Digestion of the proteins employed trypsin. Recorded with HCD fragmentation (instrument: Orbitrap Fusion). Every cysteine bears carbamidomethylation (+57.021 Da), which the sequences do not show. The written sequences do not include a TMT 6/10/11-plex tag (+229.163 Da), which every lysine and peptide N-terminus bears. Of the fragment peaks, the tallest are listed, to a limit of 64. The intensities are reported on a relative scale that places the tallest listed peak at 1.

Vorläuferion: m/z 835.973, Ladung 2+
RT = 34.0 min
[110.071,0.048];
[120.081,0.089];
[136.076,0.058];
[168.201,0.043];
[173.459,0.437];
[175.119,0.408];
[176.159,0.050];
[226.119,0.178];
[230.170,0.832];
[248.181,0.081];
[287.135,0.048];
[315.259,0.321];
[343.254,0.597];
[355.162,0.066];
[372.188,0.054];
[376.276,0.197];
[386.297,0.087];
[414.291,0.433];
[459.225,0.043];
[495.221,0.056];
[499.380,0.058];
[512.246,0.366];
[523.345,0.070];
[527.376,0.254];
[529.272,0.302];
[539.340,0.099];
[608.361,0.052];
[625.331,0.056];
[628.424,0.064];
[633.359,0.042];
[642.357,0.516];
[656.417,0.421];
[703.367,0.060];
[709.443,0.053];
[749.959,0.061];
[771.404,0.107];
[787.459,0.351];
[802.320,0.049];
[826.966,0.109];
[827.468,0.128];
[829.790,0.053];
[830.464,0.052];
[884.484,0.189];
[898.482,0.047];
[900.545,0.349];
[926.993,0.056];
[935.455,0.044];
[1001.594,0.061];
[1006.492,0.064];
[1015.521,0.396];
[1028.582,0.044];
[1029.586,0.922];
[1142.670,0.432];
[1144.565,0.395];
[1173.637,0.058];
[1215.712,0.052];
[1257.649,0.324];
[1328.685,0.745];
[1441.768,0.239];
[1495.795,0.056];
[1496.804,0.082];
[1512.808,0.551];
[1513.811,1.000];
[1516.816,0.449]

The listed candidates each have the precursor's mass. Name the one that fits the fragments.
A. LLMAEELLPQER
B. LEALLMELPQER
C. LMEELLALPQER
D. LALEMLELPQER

LALEMLELPQER, labeled D. Matched b and y ions: 10 for A, 12 for B, 8 for C and 17 for D.

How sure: 0.99
Labelled peaks: y1 175.119, y4 529.272, y5 642.357, y6 771.404, y7 884.484, y8 1015.521, y9 1144.565, y10 1257.649, y11 1328.685, b1 343.254, b2 414.291, b3 527.376, b4 656.417, b5 787.459, b6 900.545, b7 1029.586, b8 1142.670, y2-NH3 287.135, y4-NH3 512.246, y5-NH3 625.331, a1 315.259, a2 386.297, a3 499.380, a4 628.424, a7 1001.594, precursor-H2O^2 826.966, int. PQ 226.119, int. PQE 355.162, tag ion 230.170, precursor-H2O^2 M+1 827.468